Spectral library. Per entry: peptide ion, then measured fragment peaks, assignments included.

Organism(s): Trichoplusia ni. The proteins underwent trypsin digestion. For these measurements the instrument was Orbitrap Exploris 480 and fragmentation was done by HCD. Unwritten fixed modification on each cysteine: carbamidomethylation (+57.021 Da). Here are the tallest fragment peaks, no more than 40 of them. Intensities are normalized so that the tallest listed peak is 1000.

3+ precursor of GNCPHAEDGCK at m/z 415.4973
peak 125.035 / 171 | peak 127.050 / 926 | peak 129.102 / 449 "y_1-H2O" | peak 130.087 / 244 "y_1-NH3" | peak 132.077 / 87
peak 133.043 / 643 "immonium C(cam)" | peak 147.113 / 436 "y_1" | peak 155.045 / 515 "b_2-NH3" | peak 162.103 / 101 | peak 166.061 / 159
peak 172.072 / 678 "b_2" | peak 173.092 / 83 | peak 207.124 / 197 "int PH-CO" | peak 209.104 / 137 "int HA" | peak 235.119 / 337 "int PH"
peak 241.066 / 88 | peak 261.100 / 83 | peak 264.099 / 115 | peak 307.144 / 118 "y_2" | peak 364.165 / 482 "y_3"
peak 377.139 / 81 | peak 408.669 / 968 "y_7(2+)" | peak 413.662 / 148 | peak 448.191 / 113 "y_8-H2O(2+)" | peak 453.172 / 211 "int HAED"
peak 457.195 / 731 "y_8(2+)" | peak 464.173 / 114 | peak 479.192 / 378 "y_4" | peak 492.166 / 96 | peak 496.697 / 107
peak 528.207 / 134 "y_9-H2O(2+)" | peak 528.698 / 116 "y_9-NH3(2+)" | peak 531.706 / 87 | peak 537.211 / 276 "y_9(2+)" | peak 585.720 / 360 "y_10-NH3(2+)"
peak 590.224 / 119 "y_5-H2O" | peak 608.236 / 199 "y_5" | peak 679.272 / 1000 "y_6" | peak 767.277 / 95 | peak 816.331 / 435 "y_7"
Probability: 99%

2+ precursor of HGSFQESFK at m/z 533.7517
peak 120.076 / 250 | peak 120.081 / 863 "immonium F" | peak 129.102 / 1000 "y_1-H2O" | peak 130.087 / 763 "y_1-NH3" | peak 135.934 / 237
peak 147.113 / 922 "y_1" | peak 165.821 / 232 | peak 174.142 / 262 | peak 195.088 / 957 "b_2" | peak 209.093 / 251
peak 225.121 / 219 | peak 294.182 / 348 "y_2" | peak 381.213 / 309 "y_3" | peak 400.267 / 589 | peak 429.190 / 237 "b_4"
peak 439.026 / 233 | peak 440.298 / 361 | peak 456.699 / 271 | peak 524.747 / 354 "parent-H2O(2+)" | peak 558.710 / 286
peak 569.342 / 522 | peak 642.409 / 380 | peak 698.384 / 896 | peak 710.105 / 265 | peak 755.315 / 403 "b_7-H2O"
peak 773.330 / 302 "b_7" | peak 829.429 / 490 | peak 872.425 / 428 "y_7" | peak 878.342 / 266 | peak 929.438 / 743 "y_8"
Probability: 99%

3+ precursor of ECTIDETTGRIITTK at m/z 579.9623
peak 129.066 / 460 | peak 129.102 / 221 "y_1-H2O" | peak 130.086 / 202 "y_1-NH3" | peak 147.076 / 99 | peak 147.113 / 356 "y_1"
peak 181.061 / 77 | peak 187.144 / 413 "int TI-CO" | peak 215.139 / 84 "int TI" | peak 217.082 / 58 | peak 244.075 / 202
peak 248.160 / 155 "y_2" | peak 262.085 / 80 "a_2" | peak 264.097 / 60 | peak 272.069 / 248 "b_2-H2O" | peak 282.108 / 126
peak 290.080 / 101 "b_2" | peak 349.186 / 95 | peak 349.208 / 148 "y_3" | peak 355.106 / 72 | peak 373.117 / 171 "b_3-H2O"
peak 495.800 / 158 "y_9(2+)" | peak 551.317 / 102 "y_10-H2O(2+)" | peak 557.832 / 58 | peak 558.333 / 75 | peak 560.321 / 263 "y_10(2+)"
peak 570.825 / 58 | peak 571.324 / 88 | peak 608.830 / 98 "y_11-H2O(2+)" | peak 617.835 / 1000 "y_11(2+)" | peak 674.377 / 401 "y_12(2+)"
peak 724.901 / 434 "y_13(2+)" | peak 788.498 / 73 "y_7" | peak 886.461 / 84 | peak 889.546 / 111 "y_8" | peak 898.472 / 112
peak 987.508 / 82 | peak 990.592 / 130 "y_9" | peak 1100.595 / 57 | peak 1119.637 / 61 "y_10" | peak 1234.663 / 205 "y_11"
Probability: 99%

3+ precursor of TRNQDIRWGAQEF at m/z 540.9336
peak 120.081 / 1000 "immonium F" | peak 129.066 / 29 "int GA" | peak 130.050 / 34 | peak 130.065 / 48 | peak 159.092 / 33 "immonium W"
peak 166.086 / 917 "y_1" | peak 231.112 / 172 | peak 241.082 / 93 | peak 241.129 / 76 "b_2-NH3" | peak 258.156 / 32 "b_2"
peak 277.118 / 352 "y_2-H2O" | peak 342.144 / 29 | peak 388.149 / 31 | peak 442.738 / 131 "b_7(2+)" | peak 555.776 / 47 "b_9-NH3(2+)"
peak 556.336 / 39 | peak 563.799 / 34 | peak 564.288 / 223 "b_9(2+)" | peak 584.331 / 58 | peak 585.810 / 493
peak 591.295 / 30 "b_10-NH3(2+)" | peak 599.807 / 556 "b_10(2+)" | peak 601.359 / 30 | peak 608.320 / 292 | peak 615.284 / 573 "b_5"
peak 641.828 / 46 | peak 649.839 / 542 | peak 655.323 / 33 "b_11-NH3(2+)" | peak 663.837 / 710 "b_11(2+)" | peak 684.396 / 69
peak 692.347 / 42 | peak 705.847 / 229 | peak 712.389 / 69 | peak 714.360 / 646 | peak 719.844 / 105 "b_12-NH3(2+)"
peak 728.358 / 410 | peak 813.437 / 97 | peak 841.431 / 68 | peak 867.440 / 44 "b_7-NH3" | peak 1181.576 / 45 "b_10-NH3"
Probability: 99%